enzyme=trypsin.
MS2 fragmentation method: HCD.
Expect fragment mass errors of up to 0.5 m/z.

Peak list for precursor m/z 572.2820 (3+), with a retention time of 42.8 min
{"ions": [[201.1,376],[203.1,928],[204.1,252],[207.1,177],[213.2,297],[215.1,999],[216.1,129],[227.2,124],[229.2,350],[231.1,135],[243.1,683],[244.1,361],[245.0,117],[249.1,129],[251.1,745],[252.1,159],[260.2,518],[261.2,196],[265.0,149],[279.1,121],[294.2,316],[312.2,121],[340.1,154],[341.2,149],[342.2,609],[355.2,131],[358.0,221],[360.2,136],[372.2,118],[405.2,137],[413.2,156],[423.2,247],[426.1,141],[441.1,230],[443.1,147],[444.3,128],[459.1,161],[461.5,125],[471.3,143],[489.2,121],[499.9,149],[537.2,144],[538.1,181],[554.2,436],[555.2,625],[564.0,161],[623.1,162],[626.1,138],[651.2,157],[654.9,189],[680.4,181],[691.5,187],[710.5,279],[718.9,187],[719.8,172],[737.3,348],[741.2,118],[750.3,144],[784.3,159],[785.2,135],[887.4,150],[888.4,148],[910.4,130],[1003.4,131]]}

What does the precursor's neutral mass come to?
A neutral mass of 1713.824 Da follows from (m/z − 1.00728) × 3.

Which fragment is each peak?
215.1: a2
243.1: b2
260.2: y2
737.3: y12^2
680.4: y11^2
623.1: y10^2
471.3: b4 or y4-H2O
489.2: y4
741.2: y6

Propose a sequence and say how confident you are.
IEIDIENFDHNDIK 0.99

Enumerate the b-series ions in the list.
b2.

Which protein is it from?
Poly(glycerol-phosphate) alpha-glucosyltransferase (tagE, P13484), residues 555 to 568.